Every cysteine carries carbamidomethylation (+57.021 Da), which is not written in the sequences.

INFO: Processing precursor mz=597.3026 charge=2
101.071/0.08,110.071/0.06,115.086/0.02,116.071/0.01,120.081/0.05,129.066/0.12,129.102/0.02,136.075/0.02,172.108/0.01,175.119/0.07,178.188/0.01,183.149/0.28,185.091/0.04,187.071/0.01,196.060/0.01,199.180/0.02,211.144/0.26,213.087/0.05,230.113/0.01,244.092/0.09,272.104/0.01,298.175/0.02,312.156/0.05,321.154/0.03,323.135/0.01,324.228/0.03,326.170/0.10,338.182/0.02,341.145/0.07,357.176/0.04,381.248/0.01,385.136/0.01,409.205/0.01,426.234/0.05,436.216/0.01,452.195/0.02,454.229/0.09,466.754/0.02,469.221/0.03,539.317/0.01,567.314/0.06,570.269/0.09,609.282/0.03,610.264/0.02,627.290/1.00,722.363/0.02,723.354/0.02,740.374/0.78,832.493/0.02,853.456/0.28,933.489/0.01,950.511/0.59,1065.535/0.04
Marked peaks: 175.119 = y1 +R | 338.182 = y2 +Y | 469.221 = y3 +M | 570.269 = y4 +T | 627.290 = y5 +G | 740.374 = y6 +I | 853.456 = y7 +L | 950.511 = y8 +P | 1065.535 = y9 +D | 129.066 = b2 +GA | 244.092 = b3 +D | 341.145 = b4 +P | 454.229 = b5 +L | 567.314 = b6 +I | 321.154 = y2-NH3 | 452.195 = y3-NH3 | 609.282 = y5-H2O | 610.264 = y5-NH3 | 722.363 = y6-H2O | 723.354 = y6-NH3 | 933.489 = y8-NH3 | 466.754 = y8-H2O 2+ | 323.135 = b4-H2O | 436.216 = b5-H2O | 101.071 = a2 | 426.234 = a5 | 539.317 = a6 | 183.149 = internal PL-CO | 185.091 = internal DP-CO | 187.071 = internal AD | 211.144 = internal PL | 213.087 = internal DP | 324.228 = internal PLI | 326.170 = internal DPL | 381.248 = internal PLIG | 136.075 = immonium Y
Top hit: GADPLIGTMYR, 99%
Modified residues: none
Elemental formula: C52H84N14O16S
Backbone bonds with an ion: 9 of 10
Order not shown by the fragments: G1-A2

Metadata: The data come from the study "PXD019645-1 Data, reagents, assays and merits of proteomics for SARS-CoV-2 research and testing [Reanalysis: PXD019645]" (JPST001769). The proteins had been digested by trypsin. The data come from Orbitrap Fusion Lumos.